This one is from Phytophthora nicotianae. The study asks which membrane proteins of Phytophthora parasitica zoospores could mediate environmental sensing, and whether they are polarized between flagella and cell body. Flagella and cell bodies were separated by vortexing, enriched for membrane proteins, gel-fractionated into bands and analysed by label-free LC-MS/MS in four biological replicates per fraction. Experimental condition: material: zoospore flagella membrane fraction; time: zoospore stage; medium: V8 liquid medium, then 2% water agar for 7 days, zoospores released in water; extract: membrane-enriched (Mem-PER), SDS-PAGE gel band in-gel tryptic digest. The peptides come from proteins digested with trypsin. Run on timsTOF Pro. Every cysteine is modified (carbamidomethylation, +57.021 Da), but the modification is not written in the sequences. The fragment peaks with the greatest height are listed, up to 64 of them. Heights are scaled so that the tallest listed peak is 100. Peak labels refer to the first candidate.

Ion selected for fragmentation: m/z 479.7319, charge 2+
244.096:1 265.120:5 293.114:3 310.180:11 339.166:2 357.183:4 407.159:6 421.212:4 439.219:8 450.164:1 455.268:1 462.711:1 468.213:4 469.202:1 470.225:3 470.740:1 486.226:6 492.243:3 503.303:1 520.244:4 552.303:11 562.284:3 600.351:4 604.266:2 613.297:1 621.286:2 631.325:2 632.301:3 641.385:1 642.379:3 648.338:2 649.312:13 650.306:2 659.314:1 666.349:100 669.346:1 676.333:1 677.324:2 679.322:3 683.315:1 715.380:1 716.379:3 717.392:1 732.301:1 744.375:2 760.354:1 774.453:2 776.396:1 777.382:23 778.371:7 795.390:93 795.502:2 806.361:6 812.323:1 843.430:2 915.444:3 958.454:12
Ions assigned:
- 310.180: y2 +YK
- 439.219: y3 +E
- 552.303: y4 +L
- 666.349: y5 +N
- 795.390: y6 +E
- 293.114: b2 +YE
- 407.159: b3 +N
- 520.244: b4 +L
- 421.212: y3-H2O
- 648.338: y5-H2O
- 649.312: y5-NH3
- 777.382: y6-H2O
- 778.371: y6-NH3
- 265.120: a2
- 958.454: prec
- 244.096: int(EN)
Sequences that fit:
1. YENLEYK 0.99
Precursor mass error: +5.1 ppm | Explained intensity: 78% | Precursor neutral mass: 957.449 Da